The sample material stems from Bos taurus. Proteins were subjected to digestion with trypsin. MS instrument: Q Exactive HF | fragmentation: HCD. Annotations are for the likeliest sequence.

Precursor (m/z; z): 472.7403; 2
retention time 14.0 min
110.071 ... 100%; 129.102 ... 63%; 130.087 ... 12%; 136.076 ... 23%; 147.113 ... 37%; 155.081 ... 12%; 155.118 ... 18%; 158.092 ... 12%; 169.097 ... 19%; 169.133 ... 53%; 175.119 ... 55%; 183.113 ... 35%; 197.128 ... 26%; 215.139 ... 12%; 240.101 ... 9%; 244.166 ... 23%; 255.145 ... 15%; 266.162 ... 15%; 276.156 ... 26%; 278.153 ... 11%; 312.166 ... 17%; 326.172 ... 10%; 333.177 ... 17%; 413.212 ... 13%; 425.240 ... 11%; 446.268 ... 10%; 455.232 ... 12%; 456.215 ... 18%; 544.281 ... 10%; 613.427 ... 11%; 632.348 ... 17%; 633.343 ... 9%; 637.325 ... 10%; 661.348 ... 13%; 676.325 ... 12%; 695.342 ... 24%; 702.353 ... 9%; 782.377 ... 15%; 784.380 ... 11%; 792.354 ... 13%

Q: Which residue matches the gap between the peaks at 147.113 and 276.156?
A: A residue mass of 129.043, that of glutamate (E), matches the observed gap of 129.043.

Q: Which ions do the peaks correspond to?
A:
147.11 → y1 +K
276.16 → y2 +E
333.18 → y3 +G
661.35 → y6 +SQL
129.10 → y1-H2O
130.09 → y1-NH3
155.08 → a2

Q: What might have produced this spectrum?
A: [Gln->pyro-Glu]-QATSQLGEK [0.99]

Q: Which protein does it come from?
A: CALML5 protein (CALML5, A4IFQ6), residues 107 to 115.

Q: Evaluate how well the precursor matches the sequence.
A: The calculated m/z is 472.7378, so the error is +5.3 ppm.

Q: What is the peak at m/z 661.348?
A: Peak m/z 661.348 -> y6: the last 6 residues (SQLGEK), charge 1+.